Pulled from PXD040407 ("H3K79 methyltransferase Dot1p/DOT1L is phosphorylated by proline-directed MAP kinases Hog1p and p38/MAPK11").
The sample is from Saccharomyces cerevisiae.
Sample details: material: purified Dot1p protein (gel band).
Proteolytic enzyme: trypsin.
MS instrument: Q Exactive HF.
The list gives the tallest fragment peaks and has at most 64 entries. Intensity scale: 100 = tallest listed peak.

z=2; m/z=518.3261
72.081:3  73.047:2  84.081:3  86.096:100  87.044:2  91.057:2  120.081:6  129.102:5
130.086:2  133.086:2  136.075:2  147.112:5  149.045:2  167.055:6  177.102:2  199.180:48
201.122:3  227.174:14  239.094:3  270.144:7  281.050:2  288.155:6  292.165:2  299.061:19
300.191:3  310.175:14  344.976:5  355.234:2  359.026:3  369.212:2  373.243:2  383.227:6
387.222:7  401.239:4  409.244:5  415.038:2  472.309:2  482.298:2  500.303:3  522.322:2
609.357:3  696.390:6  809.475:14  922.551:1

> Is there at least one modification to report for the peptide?
No modifications to list.

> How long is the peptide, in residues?
9 residues in total.

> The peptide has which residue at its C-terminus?
That is lysine (K).

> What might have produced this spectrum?
IILSSLVYK, probability 99%

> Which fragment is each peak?
ion	m/z
y1+	147.112
y2+	310.175
y3+	409.244
y4+	522.322
y5+	609.357
y6+	696.390
y7+	809.475
y8+	922.551
b2+	227.174
y1-H2O+	129.102
y1-NH3+	130.086
y2-H2O+	292.165
a2+	199.180
LS internal	201.122
LSS-H2O internal	270.144
LSS internal	288.155
SLV internal	300.191
SSLV internal	387.222
ILSS internal	401.239
immonium V	72.081
immonium K-NH3	84.081
immonium L/I	86.096
immonium Y	136.075

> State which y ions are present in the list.
y1, y2, y3, y4, y5, y6, y7 and y8.

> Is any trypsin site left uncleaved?
Zero.

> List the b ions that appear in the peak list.
b2.